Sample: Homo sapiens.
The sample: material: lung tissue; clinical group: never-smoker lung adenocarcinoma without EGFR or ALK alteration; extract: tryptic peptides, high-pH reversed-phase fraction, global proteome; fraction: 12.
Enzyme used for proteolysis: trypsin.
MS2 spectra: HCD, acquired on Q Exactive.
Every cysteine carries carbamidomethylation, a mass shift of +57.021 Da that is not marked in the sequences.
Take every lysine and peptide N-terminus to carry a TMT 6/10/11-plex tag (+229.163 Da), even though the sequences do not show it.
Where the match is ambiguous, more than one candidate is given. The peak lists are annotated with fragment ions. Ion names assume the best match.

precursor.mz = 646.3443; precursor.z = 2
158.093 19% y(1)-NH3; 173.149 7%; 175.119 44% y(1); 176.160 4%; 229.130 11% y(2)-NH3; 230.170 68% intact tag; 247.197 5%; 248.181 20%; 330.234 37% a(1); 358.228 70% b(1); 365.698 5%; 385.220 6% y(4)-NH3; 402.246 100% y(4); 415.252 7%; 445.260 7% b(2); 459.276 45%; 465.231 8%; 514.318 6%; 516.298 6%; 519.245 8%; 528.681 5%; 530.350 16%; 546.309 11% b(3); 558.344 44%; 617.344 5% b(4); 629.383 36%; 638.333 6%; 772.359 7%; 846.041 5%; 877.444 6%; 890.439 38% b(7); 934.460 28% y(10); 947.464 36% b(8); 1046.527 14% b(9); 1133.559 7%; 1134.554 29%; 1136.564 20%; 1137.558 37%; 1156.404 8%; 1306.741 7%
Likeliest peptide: QSTATGDGVAR
Certainty: very strong
Mods: only the fixed ones
Elemental formula: C49[13C]4H91N16[15N]O20
Precursor mass error: +0.7 ppm
Intensity explained: 58%
Bonds covered: 8 of 10
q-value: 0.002
From protein: DENN domain-containing protein 1B (DENND1B, Q6P3S1)
Observed mass: 1290.674 Da